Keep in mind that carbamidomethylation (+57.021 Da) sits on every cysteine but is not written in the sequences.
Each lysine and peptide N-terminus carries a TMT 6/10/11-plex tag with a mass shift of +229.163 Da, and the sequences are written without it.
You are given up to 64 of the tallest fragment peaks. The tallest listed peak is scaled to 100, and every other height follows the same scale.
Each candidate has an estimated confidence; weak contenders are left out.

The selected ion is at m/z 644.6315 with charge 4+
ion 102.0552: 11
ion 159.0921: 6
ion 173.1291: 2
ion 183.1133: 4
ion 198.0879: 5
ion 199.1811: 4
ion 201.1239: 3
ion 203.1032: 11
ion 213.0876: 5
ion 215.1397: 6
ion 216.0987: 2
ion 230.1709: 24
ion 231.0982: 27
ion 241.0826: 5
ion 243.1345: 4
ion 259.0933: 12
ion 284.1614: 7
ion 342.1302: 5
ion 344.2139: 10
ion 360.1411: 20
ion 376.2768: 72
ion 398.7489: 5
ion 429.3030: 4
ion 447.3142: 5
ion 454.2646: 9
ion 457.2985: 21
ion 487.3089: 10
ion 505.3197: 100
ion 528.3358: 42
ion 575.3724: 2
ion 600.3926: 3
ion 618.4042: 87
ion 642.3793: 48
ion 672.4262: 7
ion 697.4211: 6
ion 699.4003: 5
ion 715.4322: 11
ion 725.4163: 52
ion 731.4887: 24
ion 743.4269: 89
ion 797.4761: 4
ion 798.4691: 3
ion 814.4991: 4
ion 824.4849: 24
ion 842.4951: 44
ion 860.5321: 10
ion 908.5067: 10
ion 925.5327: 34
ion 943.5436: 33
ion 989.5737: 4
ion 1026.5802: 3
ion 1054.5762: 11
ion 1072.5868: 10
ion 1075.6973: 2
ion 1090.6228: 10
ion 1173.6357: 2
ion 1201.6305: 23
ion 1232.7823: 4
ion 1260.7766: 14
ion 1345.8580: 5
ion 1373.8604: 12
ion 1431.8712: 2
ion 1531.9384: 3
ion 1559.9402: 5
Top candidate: FLLKDGQLWLCAPQAK, probability 99%
Theoretical neutral mass: 2574.4965 Da
Mass error: +0.2 ppm
Matched intensity: 19%
Precursor neutral mass: 2574.497 Da
What each peak is: W immonium = 159.0921, whole tag = 230.1709, y1 = 376.2768, y2-H2O = 429.3030, y2 = 447.3142, y3 = 575.3724, y4 = 672.4262, b12-H2O++ = 943.5436, b5 = 1075.6973, a7 = 1232.7823, b7 = 1260.7766, a8 = 1345.8580, b8 = 1373.8604, a9 = 1531.9384, b9 = 1559.9402

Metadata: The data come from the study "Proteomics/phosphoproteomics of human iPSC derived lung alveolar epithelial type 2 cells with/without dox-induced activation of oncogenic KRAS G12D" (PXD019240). The sample under study is from Homo sapiens. Experimental condition: strain: iPSC line with NKX2-1 GFP and SFTPC tdTomato reporters; material: iPSC-derived alveolar epithelial type 2 cells; genotype: doxycycline-inducible KRAS G12D in AAVS1; extract: whole proteome; tmt mix: doxycycline vs vehicle. Peptides were generated by digestion with trypsin. Recorded on Q Exactive HF-X. Charge deconvolution was applied to those fragments whose charge was readable.